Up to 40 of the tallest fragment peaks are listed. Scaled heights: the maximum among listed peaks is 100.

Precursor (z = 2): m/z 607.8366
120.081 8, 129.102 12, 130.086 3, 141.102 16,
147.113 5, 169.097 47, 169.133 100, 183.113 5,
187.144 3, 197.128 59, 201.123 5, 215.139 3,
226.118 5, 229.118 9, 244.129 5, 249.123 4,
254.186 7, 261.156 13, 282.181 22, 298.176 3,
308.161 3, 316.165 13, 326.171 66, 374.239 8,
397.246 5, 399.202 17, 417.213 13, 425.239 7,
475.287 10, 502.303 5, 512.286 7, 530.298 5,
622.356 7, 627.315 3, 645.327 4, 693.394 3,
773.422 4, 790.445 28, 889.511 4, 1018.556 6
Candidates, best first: {"PVEVPAFTLNK": 0.90}
PTMs: none
Molecular formula: C57H91N13O16
Monoisotopic mass: 1213.6707 Da
Precursor error: -9.9 ppm
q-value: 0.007
Observed mass: 1213.659 Da
Cleavage: one end was not made by the enzyme
Order not fixed by the main ion series: P1-V2
Annotation:
147.11: y(1) +K
261.16: y(2) +N
374.24: y(3) +L
475.29: y(4) +T
622.36: y(5) +F
693.39: y(6) +A
790.45: y(7) +P
889.51: y(8) +V
1018.56: y(9) +E
197.13: b(2) +PV
326.17: b(3) +E
425.24: b(4) +V
129.10: y(1)-18
130.09: y(1)-17
244.13: y(2)-17
773.42: y(7)-17
308.16: b(3)-18
169.13: a(2)
298.18: a(3)
397.25: a(4)
141.10: int(PA-28)
169.10: int(PA)
187.14: int(TL-28)
201.12: int(VE-28)
215.14: int(TL)
229.12: int(VE)
249.12: int(FT)
316.17: int(PAF)
417.21: int(PAFT)
530.30: int(PAFTL)
120.08: imm F

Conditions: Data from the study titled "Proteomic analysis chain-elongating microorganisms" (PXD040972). The sample: organism: Clostridium kluyveri-dominated enrichment culture; material: cell pellet; medium: mineral medium. For digestion, trypsin was used. Which instrument and fragmentation? Q Exactive and HCD.